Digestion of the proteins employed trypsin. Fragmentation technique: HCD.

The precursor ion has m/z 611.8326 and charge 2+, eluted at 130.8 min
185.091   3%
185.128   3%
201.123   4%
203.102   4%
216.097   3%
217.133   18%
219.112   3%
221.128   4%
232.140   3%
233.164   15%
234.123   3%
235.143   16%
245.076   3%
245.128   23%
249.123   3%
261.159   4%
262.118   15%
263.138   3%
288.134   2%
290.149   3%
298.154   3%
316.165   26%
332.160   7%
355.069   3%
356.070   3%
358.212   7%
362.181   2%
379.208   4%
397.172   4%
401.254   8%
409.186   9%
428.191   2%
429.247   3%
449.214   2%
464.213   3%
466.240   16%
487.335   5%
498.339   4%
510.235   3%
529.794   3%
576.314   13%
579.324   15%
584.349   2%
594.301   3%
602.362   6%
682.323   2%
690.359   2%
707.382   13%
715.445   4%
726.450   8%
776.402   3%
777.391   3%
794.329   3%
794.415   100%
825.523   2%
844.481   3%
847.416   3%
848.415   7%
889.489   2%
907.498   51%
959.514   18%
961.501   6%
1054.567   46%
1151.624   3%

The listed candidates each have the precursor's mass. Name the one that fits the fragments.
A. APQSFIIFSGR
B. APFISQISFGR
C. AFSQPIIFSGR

Candidate B.

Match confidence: near certain, 99%
Peaks accounted for: 201.123 [internal IS]; 216.097 [internal SQ]; 217.133 [internal PF-CO]; 232.140 [y2]; 233.164 [internal FI-CO]; 245.128 [internal PF]; 261.159 [internal FI]; 298.154 [b3-H2O]; 316.165 [b3]; 358.212 [internal PFI]; 362.181 [y3-NH3]; 379.208 [y3]; 401.254 [a4]; 429.247 [b4]; 449.214 [y4-NH3]; 466.240 [y4]; 576.314 [y10++]; 579.324 [y5]; 690.359 [y6-NH3]; 707.382 [y6]; 776.402 [y7-H2O]; 777.391 [y7-NH3]; 794.415 [y7]; 889.489 [y8-H2O]; 907.498 [y8]; 1054.567 [y9]; 1151.624 [y10]